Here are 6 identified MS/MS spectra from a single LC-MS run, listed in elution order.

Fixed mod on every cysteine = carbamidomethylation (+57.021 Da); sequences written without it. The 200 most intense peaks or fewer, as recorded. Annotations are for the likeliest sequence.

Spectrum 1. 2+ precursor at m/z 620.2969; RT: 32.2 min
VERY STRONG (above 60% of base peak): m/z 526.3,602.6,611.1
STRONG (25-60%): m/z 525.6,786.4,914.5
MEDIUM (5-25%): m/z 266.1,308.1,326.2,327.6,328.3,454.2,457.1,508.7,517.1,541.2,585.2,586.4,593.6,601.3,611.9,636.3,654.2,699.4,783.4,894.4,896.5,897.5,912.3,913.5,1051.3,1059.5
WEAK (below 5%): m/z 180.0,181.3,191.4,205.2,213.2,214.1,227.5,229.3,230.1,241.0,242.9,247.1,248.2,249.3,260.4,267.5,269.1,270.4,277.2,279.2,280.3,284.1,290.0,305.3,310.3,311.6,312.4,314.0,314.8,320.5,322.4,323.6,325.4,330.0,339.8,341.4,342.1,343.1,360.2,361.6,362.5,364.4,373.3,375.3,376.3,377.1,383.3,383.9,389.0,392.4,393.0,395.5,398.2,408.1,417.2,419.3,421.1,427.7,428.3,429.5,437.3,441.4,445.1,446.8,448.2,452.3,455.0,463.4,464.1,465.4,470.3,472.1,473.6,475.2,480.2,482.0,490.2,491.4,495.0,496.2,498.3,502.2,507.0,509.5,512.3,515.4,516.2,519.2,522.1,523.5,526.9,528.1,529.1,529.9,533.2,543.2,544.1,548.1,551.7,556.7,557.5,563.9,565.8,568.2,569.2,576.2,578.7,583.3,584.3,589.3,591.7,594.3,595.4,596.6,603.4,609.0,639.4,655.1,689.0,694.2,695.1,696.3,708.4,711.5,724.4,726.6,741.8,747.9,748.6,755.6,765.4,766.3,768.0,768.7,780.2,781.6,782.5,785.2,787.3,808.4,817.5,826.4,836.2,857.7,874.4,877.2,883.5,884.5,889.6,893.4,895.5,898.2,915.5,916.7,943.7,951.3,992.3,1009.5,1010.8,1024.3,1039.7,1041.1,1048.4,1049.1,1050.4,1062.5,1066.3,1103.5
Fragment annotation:
y2 328.3
y3 457.1
y4 586.4
y5 699.4
y6 786.4
y7 914.5
y8++ 526.3
b3 326.2
b4 454.2
b5 541.2
b6 654.2
b7 783.4
b8 912.3
b9 1059.5
y4-NH3 569.2
y7-H2O 896.5
y7-NH3 897.5
b3-H2O 308.1
b4-NH3 437.3
b6-H2O 636.3
b7-H2O 765.4
b8-H2O 894.4
prec-H2O++ 611.1
b6 13C 655.1
b7-H2O 13C 766.3
y6 13C 787.3
y7 13C 915.5
Peptide candidates:
1) GMHQSIEEFR[Label:13C(6)] (0.99)
Modifications: a heavy SILAC label on R10
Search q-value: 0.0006
Protein's organism: Mus musculus

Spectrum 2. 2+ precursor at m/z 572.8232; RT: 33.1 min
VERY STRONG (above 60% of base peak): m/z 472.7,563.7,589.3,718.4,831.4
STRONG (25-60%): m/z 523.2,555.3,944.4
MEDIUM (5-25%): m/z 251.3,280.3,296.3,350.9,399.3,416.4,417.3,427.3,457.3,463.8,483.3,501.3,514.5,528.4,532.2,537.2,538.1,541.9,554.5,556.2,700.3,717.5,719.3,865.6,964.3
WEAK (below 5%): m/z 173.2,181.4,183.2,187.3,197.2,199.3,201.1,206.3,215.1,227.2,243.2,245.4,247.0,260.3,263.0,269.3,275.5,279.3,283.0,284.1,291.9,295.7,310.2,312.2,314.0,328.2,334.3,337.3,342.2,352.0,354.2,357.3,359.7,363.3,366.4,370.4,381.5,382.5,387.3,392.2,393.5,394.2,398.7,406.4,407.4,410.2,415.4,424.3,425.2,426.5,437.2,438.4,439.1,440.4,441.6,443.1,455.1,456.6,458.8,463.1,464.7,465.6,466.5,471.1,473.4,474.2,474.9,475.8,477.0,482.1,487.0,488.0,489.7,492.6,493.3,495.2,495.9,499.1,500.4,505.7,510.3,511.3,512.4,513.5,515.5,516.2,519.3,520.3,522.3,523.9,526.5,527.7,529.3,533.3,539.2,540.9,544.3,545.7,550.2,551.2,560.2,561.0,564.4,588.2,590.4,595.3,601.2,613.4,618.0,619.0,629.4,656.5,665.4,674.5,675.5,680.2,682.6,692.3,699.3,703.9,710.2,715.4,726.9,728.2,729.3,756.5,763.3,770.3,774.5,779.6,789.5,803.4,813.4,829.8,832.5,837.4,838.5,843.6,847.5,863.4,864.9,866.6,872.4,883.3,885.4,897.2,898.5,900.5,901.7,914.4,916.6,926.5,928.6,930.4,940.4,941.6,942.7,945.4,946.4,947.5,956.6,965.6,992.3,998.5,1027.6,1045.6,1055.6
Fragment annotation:
y2 280.3
y3 417.3
y4 532.2
y5 589.3
y6 718.4
y6++ 359.7
y7 831.4
y7++ 416.4
y8 944.4
y8++ 472.7
y9++ 523.2
b2 201.1
b3 314.0
b4 427.3
b7 728.2
b8 865.6
b9 964.3
y7-H2O 813.4
b3-H2O 296.3
b5-H2O 538.1
b7-H2O 710.2
prec-H2O++ 563.7
y4 13C 533.3
b5-H2O 13C 539.2
y5 13C 590.4
y6 13C 719.3
b7 13C 729.3
y7 13C 832.5
b8 13C 866.6
y8 13C 945.4
Peptide candidates:
1) VTLLEGDHVR[Label:13C(6)] (0.99)
Modifications: a heavy SILAC label on R10
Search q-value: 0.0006
Protein's organism: Mus musculus

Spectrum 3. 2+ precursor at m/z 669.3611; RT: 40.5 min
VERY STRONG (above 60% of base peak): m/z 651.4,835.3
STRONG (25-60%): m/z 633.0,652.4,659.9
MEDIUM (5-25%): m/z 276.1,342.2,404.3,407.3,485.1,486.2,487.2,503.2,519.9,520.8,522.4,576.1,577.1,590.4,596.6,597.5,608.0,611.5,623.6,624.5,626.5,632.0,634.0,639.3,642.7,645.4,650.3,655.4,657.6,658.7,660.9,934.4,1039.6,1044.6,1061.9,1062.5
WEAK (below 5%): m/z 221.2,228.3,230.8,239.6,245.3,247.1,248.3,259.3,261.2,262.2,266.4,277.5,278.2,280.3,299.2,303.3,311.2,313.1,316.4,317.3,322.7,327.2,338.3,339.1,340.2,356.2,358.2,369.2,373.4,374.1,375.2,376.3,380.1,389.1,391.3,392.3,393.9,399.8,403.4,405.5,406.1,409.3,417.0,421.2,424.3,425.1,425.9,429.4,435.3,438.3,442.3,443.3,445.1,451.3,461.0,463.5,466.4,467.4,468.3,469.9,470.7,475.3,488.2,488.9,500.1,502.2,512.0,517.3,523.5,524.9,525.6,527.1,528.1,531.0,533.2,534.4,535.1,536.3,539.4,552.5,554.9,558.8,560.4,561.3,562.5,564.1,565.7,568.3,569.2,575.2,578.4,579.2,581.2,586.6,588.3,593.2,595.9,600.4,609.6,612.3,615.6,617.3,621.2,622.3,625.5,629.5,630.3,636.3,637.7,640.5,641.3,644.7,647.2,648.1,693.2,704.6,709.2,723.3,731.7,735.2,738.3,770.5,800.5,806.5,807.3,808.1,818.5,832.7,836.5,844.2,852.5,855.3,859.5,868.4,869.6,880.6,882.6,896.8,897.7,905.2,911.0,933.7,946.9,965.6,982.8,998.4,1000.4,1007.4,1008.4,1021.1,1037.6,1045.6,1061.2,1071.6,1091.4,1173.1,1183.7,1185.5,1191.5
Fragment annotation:
y3 338.3
y4 451.3
y5 522.4
y7 738.3
y8 835.3
y9 934.4
y10 1062.5
b2 276.1
b3 404.3
b4 503.2
b9 1000.4
b10 1071.6
y10-H2O 1044.6
b4-NH3 486.2
a4 475.3
prec-H2O++ 659.9
y5 13C 523.5
y8 13C 836.5
Peptide candidates:
1) FQQVPTDALANK[Label:13C(6)] (0.99)
Modifications: a heavy SILAC label on K12
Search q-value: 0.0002
Protein's organism: Mus musculus

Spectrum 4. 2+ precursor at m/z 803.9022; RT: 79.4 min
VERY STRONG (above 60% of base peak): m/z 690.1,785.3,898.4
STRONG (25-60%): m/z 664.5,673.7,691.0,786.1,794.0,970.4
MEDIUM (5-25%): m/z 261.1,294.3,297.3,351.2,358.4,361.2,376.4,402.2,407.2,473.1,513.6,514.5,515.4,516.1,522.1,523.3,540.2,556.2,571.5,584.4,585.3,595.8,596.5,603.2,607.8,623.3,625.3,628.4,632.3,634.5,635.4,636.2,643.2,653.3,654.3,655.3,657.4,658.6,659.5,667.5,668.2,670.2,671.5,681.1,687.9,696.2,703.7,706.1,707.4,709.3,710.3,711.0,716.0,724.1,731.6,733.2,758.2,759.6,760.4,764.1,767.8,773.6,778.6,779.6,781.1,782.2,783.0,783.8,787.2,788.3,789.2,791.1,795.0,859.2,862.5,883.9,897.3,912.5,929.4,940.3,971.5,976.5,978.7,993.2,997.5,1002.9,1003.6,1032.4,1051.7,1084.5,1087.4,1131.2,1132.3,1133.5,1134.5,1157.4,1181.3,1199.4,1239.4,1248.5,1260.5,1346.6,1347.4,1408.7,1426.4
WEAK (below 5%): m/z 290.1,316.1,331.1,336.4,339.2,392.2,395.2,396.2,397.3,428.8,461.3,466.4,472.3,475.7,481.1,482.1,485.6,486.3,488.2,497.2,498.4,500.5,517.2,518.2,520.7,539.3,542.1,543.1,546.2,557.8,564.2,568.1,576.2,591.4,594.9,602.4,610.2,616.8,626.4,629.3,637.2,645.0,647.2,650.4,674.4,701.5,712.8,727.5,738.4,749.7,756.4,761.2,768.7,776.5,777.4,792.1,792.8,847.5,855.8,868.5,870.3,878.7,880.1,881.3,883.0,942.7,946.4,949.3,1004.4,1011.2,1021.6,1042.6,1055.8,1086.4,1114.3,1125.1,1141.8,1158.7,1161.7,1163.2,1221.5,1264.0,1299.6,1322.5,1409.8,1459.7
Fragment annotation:
y2 294.3
y3 351.2
y8 898.4
y9 997.5
y10 1084.5
y12 1346.6
y13 1459.7
b2 261.1
b5 610.2
b6 709.3
b13-H2O 1408.7
b13-H2O 13C 1409.8
Peptide candidates:
1) FLFDSVSSQNMGLR[Label:13C(6)] (0.99)
Modifications: a heavy SILAC label on R14
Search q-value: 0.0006
Protein's organism: Mus musculus

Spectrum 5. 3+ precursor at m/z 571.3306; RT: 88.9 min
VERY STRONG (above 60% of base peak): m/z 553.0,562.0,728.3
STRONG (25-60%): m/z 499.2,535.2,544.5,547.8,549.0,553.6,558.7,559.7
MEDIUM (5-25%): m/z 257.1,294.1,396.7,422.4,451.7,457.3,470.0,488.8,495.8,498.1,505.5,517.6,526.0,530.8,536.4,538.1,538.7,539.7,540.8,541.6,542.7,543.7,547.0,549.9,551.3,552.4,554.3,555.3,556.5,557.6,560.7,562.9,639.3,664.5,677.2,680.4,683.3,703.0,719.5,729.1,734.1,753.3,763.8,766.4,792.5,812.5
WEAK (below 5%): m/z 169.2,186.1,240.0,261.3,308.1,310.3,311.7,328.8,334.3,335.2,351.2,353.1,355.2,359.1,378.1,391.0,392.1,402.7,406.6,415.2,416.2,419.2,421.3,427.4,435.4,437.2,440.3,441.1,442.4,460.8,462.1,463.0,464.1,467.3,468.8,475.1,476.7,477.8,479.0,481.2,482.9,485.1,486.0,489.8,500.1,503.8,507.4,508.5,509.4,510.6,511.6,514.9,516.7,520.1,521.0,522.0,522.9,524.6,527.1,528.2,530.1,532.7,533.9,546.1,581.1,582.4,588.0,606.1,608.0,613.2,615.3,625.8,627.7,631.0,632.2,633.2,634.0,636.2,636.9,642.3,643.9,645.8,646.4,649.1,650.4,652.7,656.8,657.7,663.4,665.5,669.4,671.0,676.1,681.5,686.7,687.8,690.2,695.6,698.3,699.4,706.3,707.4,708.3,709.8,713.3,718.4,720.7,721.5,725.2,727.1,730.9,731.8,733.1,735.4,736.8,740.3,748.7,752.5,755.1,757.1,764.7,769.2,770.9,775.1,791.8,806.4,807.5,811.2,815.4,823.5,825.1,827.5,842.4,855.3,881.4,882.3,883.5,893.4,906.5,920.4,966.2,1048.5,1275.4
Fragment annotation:
y3 422.4
y4 551.3
y5 664.5
y6 735.4
y7 792.5
y14++ 728.3
y15++ 763.8
b2 186.1
b3 257.1
b6 538.1
b8 706.3
b10 920.4
b12 1048.5
b16++ 766.4
b10-H2O++ 451.7
y5 13C 665.5
Peptide candidates:
1) NAAPALPATLGALEQLR[Label:13C(6)] (0.90)
Modifications: a heavy SILAC label on R17
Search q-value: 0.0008
Protein's organism: Mus musculus

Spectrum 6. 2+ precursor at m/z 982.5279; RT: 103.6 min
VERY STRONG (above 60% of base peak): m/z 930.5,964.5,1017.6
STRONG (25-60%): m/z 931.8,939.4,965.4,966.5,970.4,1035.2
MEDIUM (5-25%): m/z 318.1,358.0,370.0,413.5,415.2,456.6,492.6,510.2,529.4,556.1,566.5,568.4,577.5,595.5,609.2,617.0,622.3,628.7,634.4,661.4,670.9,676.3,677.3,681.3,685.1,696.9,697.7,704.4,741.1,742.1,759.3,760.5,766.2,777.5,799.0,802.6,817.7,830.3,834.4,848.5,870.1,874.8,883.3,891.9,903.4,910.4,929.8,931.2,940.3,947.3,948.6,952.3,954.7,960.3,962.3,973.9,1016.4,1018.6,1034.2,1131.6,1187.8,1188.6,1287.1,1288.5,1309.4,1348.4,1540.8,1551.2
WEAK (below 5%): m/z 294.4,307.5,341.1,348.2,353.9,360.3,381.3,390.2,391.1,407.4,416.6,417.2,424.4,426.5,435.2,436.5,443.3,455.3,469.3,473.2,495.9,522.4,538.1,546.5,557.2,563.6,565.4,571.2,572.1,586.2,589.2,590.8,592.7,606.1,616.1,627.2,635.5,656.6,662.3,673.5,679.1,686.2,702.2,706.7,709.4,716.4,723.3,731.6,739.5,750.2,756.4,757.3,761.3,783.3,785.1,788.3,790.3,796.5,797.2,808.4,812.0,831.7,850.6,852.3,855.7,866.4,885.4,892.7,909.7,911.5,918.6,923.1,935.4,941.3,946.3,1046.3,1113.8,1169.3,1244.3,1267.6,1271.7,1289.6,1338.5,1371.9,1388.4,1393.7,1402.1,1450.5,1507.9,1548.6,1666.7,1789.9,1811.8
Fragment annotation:
y8 930.5
y9 1017.6
y12 1288.5
y16++ 874.8
b6 676.3
b7 777.5
b8 834.4
b9 947.3
b10 1034.2
b11 1131.6
b12 1188.6
b17 1811.8
b10-H2O 1016.4
y9 13C 1018.6
y12 13C 1289.6
Peptide candidates:
1) NTFAEITGLSPGVTYLFK[Label:13C(6)] (0.99)
Modifications: a heavy SILAC label on K18
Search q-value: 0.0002
Protein's organism: Mus musculus

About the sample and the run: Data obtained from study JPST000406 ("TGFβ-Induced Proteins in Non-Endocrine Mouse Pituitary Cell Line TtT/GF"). The origin of the sample is Mus musculus. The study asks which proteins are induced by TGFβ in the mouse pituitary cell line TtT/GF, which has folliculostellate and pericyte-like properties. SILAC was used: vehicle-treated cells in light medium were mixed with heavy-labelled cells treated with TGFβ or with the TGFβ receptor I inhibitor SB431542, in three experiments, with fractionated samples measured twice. The enzyme used for digestion was trypsin. MS/MS acquired on LTQ Orbitrap. Fragment tolerance: 0.5 m/z.